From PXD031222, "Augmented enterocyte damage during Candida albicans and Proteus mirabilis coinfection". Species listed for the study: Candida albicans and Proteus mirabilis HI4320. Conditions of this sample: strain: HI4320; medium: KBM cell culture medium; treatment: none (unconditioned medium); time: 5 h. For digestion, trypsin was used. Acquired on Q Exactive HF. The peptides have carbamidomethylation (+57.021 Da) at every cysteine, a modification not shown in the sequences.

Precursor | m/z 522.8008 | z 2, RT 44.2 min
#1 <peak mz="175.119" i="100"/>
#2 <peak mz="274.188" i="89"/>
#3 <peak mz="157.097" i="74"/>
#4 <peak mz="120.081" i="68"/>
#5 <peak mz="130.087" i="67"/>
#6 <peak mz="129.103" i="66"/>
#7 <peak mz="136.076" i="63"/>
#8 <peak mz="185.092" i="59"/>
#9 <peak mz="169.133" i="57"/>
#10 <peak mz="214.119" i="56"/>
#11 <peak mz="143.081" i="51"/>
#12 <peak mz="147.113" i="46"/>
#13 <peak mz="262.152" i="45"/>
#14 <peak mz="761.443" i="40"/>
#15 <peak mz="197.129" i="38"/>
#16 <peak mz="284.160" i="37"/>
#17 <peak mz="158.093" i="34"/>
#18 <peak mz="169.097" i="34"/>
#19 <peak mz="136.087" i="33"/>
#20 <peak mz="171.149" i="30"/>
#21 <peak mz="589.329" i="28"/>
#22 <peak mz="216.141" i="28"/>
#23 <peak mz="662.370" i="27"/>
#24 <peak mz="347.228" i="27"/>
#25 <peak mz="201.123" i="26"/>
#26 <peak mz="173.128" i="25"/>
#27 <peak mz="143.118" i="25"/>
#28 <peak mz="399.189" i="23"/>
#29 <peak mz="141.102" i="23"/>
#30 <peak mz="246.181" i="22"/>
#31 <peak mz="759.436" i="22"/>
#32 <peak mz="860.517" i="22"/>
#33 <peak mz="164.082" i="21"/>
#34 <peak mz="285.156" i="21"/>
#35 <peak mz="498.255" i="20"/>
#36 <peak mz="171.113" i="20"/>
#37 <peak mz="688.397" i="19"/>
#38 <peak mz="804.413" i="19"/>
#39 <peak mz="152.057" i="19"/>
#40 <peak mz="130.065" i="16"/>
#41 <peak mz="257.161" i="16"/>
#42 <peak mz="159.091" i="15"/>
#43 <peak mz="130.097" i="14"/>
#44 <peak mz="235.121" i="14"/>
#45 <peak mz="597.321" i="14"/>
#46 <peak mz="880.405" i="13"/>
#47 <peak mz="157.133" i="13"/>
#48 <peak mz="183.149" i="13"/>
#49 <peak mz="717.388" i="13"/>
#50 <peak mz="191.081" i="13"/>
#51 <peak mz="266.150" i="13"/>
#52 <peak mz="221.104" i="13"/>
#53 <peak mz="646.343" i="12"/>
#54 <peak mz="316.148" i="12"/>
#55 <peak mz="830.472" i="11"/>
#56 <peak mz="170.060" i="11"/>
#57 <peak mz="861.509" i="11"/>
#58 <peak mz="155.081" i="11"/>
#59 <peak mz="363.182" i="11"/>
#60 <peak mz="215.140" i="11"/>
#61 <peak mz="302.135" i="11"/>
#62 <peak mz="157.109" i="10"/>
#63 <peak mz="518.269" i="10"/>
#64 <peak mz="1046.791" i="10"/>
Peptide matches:
- SPVVDSITVK	near certain
Error: +0.7 ppm | Intensity explained: 30% | Backbone bonds with an ion: 7 of 9 | Protein's organism: Proteus mirabilis | Peptide ends: one end was not made by the enzyme | Stretches of unproven order: S1-P2, S6-I7
Annotation: y1 (147.113), y2 (246.181), y3 (347.228), y6 (662.370), y7 (761.443), y8 (860.517), b2 (185.092), b3 (284.160), b5 (498.255), y1-H2O (129.103), y1-NH3 (130.087), b3-H2O (266.150), a2 (157.097), internal VDS (302.135), internal DSI (316.148)